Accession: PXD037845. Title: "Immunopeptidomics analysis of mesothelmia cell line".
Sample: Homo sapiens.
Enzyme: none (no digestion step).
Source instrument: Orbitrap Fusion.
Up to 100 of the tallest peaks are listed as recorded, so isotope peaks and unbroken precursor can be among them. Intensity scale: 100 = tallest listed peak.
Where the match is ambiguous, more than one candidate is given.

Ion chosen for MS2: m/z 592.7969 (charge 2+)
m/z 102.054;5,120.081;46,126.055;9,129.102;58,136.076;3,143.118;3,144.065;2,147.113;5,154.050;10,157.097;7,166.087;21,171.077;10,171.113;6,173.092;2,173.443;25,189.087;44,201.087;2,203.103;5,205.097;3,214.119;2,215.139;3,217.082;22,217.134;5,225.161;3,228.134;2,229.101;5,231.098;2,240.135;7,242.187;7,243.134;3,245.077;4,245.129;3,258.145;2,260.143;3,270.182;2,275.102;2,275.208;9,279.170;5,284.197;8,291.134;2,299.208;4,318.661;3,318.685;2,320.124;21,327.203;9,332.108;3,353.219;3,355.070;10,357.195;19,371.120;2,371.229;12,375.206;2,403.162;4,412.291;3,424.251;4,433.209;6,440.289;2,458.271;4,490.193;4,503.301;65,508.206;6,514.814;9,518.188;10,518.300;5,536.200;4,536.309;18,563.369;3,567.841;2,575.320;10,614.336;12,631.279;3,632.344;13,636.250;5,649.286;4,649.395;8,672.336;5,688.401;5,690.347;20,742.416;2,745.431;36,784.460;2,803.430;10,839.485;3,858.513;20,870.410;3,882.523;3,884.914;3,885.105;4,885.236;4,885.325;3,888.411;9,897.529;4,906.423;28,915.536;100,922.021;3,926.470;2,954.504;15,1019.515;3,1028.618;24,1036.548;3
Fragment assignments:
102.05 → E immonium
120.08 → F immonium
166.09 → y1
189.09 → a2
217.08 → b2
279.17 → y2
320.12 → internal-DGF
332.11 → b3
353.22 → internal-IKE-H2O
371.12 → b4-H2O
371.23 → internal-IKE
433.21 → internal-DGFI
508.21 → a5
518.19 → b5-H2O
518.30 → y4-H2O
536.20 → b5
536.31 → y4
631.28 → b6-H2O
649.29 → b6
649.40 → y5
888.41 → b8-H2O
906.42 → b8
1019.52 → b9
Sequences that fit: {"SEDGFIKELF": 0.99}
Molecular formula: C55H81N11O18; Calculated mass: 1183.5761 Da; Matched intensity: 30%; Cleavages seen: 6 of 9; Taxon: Homo sapiens; Observed mass: 1183.579 Da
Apparently also in the isolation window: GVIGLLEPMKK [z=2] - y1 147.11, b2 157.10, b3 270.18, y2 275.21, b4 327.20, b5 440.29, y4 503.30, y5 632.34, y6 745.43, y7 858.51, y8 915.54, y9 1028.62